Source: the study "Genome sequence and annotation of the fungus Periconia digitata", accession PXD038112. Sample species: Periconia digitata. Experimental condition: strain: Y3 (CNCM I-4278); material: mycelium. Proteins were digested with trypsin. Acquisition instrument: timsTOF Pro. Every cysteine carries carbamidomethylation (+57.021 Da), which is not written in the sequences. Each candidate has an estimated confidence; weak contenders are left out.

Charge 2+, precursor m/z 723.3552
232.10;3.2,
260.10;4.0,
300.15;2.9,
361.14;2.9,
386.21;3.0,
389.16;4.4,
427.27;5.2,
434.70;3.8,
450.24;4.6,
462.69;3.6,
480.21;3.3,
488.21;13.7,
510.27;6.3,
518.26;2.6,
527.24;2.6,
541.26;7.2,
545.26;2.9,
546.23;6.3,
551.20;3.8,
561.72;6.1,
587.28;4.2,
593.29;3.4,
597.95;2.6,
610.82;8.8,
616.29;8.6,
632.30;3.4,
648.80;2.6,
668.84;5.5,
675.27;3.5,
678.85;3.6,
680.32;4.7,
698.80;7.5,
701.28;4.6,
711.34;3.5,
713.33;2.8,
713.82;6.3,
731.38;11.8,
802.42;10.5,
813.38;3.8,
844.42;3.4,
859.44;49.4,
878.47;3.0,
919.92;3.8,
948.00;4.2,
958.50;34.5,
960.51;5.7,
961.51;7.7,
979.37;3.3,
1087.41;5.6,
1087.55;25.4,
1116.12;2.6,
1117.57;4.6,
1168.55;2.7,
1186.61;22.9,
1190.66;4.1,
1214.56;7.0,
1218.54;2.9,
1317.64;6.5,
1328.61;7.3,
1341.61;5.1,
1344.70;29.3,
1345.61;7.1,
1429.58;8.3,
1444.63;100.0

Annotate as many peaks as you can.
518.26  y4
632.30  y5
731.38  y6
802.42  y7
859.44  y8
958.50  y9
1087.55  y10
1186.61  y11
260.10  b2
488.21  b4
587.28  b5
1328.61  y12-H2O
232.10  a2

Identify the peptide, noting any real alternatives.
1) VCVEVGAVNGWQK: high, 99%

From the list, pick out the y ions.
y4, y5, y6, y7, y8, y9, y10 and y11.

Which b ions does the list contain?
b2, b4 and b5.